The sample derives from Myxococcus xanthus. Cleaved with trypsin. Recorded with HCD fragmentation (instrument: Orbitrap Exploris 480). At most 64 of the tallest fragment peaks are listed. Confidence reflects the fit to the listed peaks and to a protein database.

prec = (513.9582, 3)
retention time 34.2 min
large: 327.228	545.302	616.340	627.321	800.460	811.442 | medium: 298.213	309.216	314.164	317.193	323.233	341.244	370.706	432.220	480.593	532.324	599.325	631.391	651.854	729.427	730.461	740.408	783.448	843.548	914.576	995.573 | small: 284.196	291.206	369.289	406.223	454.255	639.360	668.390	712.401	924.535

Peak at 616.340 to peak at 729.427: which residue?
Subtraction gives 113.087, which matches the residue mass of leucine or isoleucine (L/I) (113.084).

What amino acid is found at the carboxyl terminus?
Arginine, symbol R.

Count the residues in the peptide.
Residues: 15.

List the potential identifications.
#1 RGEGNLLALAIDAAR | 99%

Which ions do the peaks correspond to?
{"314.164": "b6++", "317.193": "y3", "370.706": "b7++", "406.223": "b8++", "432.220": "y4", "454.255": "b9-NH3++", "545.302": "y5", "599.325": "y6-NH3", "616.340": "y6", "627.321": "b6", "712.401": "y7-NH3", "729.427": "y7", "740.408": "b7", "783.448": "y8-NH3", "800.460": "y8", "811.442": "b8", "924.535": "b9", "995.573": "b10"}
Apparently also in the isolation window: IALVVPFIR, charge 2, m/z 514.34; its peaks: b3 298.213, y4 532.324, y5 631.391, y6 730.461, y7 843.548, y8 914.576